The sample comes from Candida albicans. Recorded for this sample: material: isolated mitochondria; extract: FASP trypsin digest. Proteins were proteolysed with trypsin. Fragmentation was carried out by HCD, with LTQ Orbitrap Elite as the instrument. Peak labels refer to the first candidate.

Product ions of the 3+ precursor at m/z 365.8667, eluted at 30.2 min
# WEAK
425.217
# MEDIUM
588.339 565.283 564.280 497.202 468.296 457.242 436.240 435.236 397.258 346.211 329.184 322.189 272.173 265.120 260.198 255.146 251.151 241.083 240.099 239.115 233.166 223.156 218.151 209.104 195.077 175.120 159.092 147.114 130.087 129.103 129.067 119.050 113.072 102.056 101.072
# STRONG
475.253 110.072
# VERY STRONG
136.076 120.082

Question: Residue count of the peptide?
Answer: The peptide has 9 residues.

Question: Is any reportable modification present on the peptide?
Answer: No modification to report.

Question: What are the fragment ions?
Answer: 110.072 [H immonium], 475.253 [y8-H2O 2+], 129.103 [y1-H2O], 147.114 [y1], 102.056 [E immonium], 130.087 [y1-NH3], 468.296 [y4], 240.099 [b2-NH3], 322.189 [int IAH], 497.202 [b4-H2O], 397.258 [y3], 260.198 [y2], 101.072 [a1], 239.115 [b2-H2O]

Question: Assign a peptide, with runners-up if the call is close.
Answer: QQEEIAHIK [secure, 99%]

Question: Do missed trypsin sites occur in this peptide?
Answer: Zero.

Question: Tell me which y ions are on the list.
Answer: y1, y2, y3 and y4.

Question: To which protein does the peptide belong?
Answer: ATP-binding cassette family ATPase (KRE30, Q5A2T2), residues 328 to 336.